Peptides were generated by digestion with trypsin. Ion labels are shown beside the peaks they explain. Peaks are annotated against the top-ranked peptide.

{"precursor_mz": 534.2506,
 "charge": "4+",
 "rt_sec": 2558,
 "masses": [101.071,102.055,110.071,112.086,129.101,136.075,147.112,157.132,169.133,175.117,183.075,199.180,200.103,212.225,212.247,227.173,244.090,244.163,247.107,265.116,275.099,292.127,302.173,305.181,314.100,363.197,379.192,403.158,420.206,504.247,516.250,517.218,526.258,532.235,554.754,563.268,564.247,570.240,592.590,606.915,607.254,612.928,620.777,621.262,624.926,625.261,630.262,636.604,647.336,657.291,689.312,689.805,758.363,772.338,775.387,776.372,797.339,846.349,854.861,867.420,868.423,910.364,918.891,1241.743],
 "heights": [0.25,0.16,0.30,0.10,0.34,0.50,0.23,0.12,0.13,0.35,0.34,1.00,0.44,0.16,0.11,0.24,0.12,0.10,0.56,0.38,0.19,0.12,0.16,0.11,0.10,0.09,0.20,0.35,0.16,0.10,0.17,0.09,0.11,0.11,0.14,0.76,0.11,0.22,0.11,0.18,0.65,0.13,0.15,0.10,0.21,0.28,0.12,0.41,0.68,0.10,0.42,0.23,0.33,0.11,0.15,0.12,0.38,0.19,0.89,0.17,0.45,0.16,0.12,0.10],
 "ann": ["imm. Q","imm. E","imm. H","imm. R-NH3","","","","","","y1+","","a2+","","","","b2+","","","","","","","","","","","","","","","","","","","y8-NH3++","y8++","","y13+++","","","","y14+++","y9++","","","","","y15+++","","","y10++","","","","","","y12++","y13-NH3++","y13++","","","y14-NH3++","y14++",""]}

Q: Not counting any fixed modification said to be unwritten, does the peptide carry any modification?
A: Nope.

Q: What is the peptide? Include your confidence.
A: LLAQDSEHDHNDRNWQR
How sure: 99%

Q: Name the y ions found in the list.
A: y1, y8, y9, y10, y12, y13, y14 and y15.

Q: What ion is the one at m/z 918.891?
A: It is y14++ at m/z 918.891: the last 14 residues (QDSEHDHNDRNWQR), charge 2+.

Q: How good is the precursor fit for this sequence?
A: The calculated m/z equals 534.2507; accordingly, the error equals -0.2 ppm.

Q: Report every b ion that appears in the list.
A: b2.